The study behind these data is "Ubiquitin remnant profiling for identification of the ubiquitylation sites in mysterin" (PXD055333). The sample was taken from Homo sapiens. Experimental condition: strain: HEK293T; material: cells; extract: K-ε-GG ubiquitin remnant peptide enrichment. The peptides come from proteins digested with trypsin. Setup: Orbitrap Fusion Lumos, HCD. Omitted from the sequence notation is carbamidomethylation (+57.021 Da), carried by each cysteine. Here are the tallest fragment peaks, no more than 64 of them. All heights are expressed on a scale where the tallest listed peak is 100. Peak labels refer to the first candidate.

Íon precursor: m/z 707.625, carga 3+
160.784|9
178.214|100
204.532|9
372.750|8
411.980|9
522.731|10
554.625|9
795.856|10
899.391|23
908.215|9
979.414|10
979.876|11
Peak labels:
* 899.39 = y13++
* 979.41 = y14++
Assignment: YCDLECSHTCNYK[GG]TR [0.60]